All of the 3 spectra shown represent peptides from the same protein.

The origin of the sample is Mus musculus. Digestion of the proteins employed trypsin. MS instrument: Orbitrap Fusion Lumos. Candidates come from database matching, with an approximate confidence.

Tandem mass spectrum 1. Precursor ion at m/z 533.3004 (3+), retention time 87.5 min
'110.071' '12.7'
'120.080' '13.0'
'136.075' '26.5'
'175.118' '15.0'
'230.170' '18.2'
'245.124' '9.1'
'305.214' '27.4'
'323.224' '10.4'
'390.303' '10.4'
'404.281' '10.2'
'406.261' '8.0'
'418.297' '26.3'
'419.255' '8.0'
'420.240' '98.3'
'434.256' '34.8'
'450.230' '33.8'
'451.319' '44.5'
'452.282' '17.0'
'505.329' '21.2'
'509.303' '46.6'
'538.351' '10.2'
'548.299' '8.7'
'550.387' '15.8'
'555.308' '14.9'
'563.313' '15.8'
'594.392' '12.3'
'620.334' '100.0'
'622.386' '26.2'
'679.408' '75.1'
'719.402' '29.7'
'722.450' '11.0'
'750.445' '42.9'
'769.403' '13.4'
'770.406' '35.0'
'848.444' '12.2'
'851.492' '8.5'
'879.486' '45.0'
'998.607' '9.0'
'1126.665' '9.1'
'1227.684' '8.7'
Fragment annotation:
y1 +R: 175.12
y4 +STS: 450.23
y5 +I: 563.31
y6 +G: 620.33
y7 +V: 719.40
y8 +E: 848.44
b1 +(tmtpro)-F: 452.28
b2 +G: 509.30
b3 +L: 622.39
b4 +G: 679.41
b5 +A: 750.45
b6 +E: 879.49
y2-NH3: 245.12
a3: 594.39
a5: 722.45
a6: 851.49
imm. F: 120.08
intact tag: 305.21
Proposed peptides:
  (tmtpro)-FGLGAEVGISTSR, 99%

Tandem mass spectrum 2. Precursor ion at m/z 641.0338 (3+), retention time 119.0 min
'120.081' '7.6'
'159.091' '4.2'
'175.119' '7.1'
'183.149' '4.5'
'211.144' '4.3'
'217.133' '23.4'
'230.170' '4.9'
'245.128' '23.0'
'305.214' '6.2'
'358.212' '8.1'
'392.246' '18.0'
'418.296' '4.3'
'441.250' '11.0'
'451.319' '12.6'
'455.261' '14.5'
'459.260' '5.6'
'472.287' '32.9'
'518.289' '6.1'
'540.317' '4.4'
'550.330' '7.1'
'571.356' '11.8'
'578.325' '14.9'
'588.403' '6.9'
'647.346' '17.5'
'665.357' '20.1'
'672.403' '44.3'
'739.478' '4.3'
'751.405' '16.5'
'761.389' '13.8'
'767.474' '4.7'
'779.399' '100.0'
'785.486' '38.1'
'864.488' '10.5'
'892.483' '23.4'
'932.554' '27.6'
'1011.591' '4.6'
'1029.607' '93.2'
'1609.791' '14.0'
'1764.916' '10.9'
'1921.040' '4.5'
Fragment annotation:
y1 +R: 175.12
y4 +PLS: 472.29
y5 +V: 571.36
y6 +T: 672.40
y7 +I: 785.49
y8 +F: 932.55
y9 +P: 1029.61
b1 +(tmtpro)-S: 392.25
b2 +W: 578.33
b3 +S: 665.36
b4 +N: 779.40
b5 +I: 892.48
y3-NH3: 358.21
y4-NH3: 455.26
y7-H2O: 767.47
y9-H2O: 1011.59
b3-H2O: 647.35
b4-H2O: 761.39
a2: 550.33
a4: 751.41
a5: 864.49
internal IP-CO: 183.15
internal IP: 211.14
internal PF-CO: 217.13
internal PF: 245.13
internal PFIT: 459.26
imm. F: 120.08
imm. W: 159.09
intact tag: 305.21
Proposed peptides:
  (tmtpro)-SWSNIPFITVPLSR, 99%

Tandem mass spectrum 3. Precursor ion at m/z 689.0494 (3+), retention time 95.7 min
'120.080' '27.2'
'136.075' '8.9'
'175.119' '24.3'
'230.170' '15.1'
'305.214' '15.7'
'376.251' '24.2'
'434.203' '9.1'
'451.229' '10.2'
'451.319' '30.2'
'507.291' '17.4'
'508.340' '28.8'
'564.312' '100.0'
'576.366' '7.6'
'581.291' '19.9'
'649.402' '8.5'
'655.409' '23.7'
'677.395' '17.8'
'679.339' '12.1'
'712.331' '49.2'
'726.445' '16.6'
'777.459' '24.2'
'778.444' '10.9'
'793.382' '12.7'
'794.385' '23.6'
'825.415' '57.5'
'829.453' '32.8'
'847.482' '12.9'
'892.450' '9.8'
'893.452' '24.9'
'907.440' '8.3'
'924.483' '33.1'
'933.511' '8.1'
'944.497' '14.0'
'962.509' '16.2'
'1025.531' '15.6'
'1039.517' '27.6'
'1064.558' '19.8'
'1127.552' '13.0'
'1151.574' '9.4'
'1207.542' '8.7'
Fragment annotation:
y1 +K(tmtpro): 451.32
y2 +G: 508.34
y3 +F: 655.41
y4 +A: 726.45
b2 +(tmtpro)-EM(ox): 581.29
b3 +M: 712.33
b4 +L: 825.42
b5 +V: 924.48
b6 +T: 1025.53
b8-H2O: 1151.57
imm. F: 120.08
intact tag: 305.21
Proposed peptides:
  (tmtpro)-EM(ox)MLVTSGAVAFGK(tmtpro), 98%

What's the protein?
Delta-1-pyrroline-5-carboxylate synthase (Aldh18a1, Q9Z110).

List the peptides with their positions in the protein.
SWSNIPFITVPLSR (42-55), EMMLVTSGAVAFGK (111-124), FGLGAEVGISTSR (733-745).

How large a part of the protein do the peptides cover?
Out of 795 residues, 41; that is 5%.